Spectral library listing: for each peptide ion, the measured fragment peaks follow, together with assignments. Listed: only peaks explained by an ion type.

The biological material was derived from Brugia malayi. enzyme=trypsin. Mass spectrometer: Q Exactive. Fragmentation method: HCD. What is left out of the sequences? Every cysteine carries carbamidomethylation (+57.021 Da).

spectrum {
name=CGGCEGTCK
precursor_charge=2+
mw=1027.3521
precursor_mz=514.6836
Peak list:
- 102.055; 5.7% imm(E)
- 115.050; 4.4% internal GG
- 129.102; 37.9% y1-H2O
- 130.086; 23.8% y1-NH3
- 133.043; 100.0% a1
- 147.113; 29.8% y1
- 190.064; 16.6% a2
- 218.059; 33.5% b2
- 257.070; 4.3% b3-H2O
- 262.085; 12.2% internal TC
- 275.080; 34.5% b3
- 289.133; 9.3% y2-H2O
- 290.080; 5.4% internal CE
- 290.115; 9.8% y2-NH3
- 307.143; 58.2% y2
- 347.102; 7.0% internal GCE
- 408.191; 12.7% y3
- 447.201; 8.2% y4-H2O
- 465.212; 35.6% y4
- 505.677; 26.9% precursor-H2O²⁺
- 576.244; 7.9% y5-H2O
- 594.254; 24.7% y5
- 754.280; 8.9% y6
- 793.296; 5.0% y7-H2O
- 811.308; 34.0% y7
- 850.317; 4.4% y8-H2O
- 868.326; 38.6% y8
}
Match probability: 99%

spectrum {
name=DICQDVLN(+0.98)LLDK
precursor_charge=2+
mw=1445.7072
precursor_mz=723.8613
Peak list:
- 101.071; 8.3% imm(Q)
- 129.102; 28.4% y1-H2O
- 130.086; 18.6% y1-NH3
- 133.042; 51.6% imm(C(cam))
- 147.112; 30.8% y1
- 199.179; 6.8% internal LL-CO
- 201.122; 100.0% a2
- 227.174; 7.2% internal LL
- 229.117; 25.1% b2
- 244.091; 7.3% internal QD
- 244.128; 7.3% y2-H2O
- 262.138; 35.2% y2
- 289.095; 20.3% internal CQ
- 342.201; 6.7% internal LN(+0.98)L
- 343.159; 8.3% internal QDV
- 375.222; 24.9% y3
- 389.146; 9.5% b3
- 404.121; 17.9% internal CQD
- 488.306; 19.1% y4
- 503.189; 5.9% internal CQDV
- 601.288; 7.0% y10-NH3²⁺
- 603.332; 36.5% y5
- 609.802; 32.0% y10²⁺
- 716.415; 23.4% y6
- 731.296; 5.7% b6
- 815.480; 9.8% y7
- 844.376; 6.2% b7
- 930.507; 17.2% y8
- 1041.540; 7.5% y9-NH3
- 1058.561; 8.8% y9
- 1218.589; 11.5% y10
}
Match probability: 99%

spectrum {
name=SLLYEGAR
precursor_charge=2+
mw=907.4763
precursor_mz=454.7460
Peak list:
- 101.071; 2.6% internal GA-CO
- 112.087; 4.0% imm(R-NH3)
- 129.066; 2.7% internal GA
- 136.075; 30.0% imm(Y)
- 158.092; 15.1% y1-NH3
- 159.076; 1.7% internal EG-CO
- 169.060; 1.8% internal EG-H2O
- 173.128; 100.0% a2
- 175.118; 16.6% y1
- 187.071; 2.1% internal EG
- 201.123; 30.2% b2
- 229.129; 2.9% y2-NH3
- 249.159; 12.7% internal LY-CO
- 265.117; 4.1% internal YE-CO
- 277.153; 4.4% internal LY
- 286.150; 6.3% y3-NH3
- 293.112; 3.5% internal YE
- 303.176; 19.7% y3
- 314.206; 4.6% b3
- 350.133; 4.1% internal YEG
- 354.686; 2.5% y6²⁺
- 414.208; 3.4% y4-H2O
- 415.191; 1.8% y4-NH3
- 432.218; 21.7% y4
- 578.255; 2.0% y5-NH3
- 595.281; 42.8% y5
- 708.364; 47.2% y6
}
Match probability: 99%